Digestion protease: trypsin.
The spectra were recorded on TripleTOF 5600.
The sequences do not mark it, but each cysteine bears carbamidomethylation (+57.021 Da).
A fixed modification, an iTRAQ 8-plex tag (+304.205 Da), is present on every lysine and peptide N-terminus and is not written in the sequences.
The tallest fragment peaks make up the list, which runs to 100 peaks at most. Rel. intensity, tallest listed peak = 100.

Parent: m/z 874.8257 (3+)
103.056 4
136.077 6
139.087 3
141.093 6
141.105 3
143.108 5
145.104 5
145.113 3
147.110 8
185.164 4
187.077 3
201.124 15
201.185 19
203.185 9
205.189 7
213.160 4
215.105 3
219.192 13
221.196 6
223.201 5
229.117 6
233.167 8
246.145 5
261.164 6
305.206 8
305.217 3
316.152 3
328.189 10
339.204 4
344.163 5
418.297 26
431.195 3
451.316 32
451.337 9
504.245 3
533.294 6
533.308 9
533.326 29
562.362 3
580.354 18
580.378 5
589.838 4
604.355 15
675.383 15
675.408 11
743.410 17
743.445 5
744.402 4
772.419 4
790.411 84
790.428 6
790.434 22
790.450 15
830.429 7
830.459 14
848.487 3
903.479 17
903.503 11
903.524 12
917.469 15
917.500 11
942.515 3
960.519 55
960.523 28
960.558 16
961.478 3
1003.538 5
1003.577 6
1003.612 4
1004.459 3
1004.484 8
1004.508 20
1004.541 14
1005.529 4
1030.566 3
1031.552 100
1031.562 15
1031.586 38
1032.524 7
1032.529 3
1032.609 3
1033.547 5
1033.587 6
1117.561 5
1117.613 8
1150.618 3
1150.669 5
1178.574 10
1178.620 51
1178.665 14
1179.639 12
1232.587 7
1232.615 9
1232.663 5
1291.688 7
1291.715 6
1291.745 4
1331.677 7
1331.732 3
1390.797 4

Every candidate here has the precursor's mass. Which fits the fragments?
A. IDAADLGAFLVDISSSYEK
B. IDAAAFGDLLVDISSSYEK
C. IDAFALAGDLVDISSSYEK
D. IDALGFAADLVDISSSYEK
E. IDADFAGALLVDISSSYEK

Candidate A.

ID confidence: 99%
Fragment annotation: y1+ 451.32, y2+ 580.35, y3+ 743.41, y4+ 830.46, y5+ 917.50, y6+ 1004.51, y7+ 1117.61, y8+ 1232.62, y9+ 1331.68, b1+ 418.30, b2+ 533.33, b3+ 604.36, b4+ 675.41, b5+ 790.43, b6+ 903.50, b7+ 960.52, b8+ 1031.56, b9+ 1178.62, b10+ 1291.72, b11+ 1390.80, b5-H2O+ 772.42, b7-H2O+ 942.52, Y immonium 136.08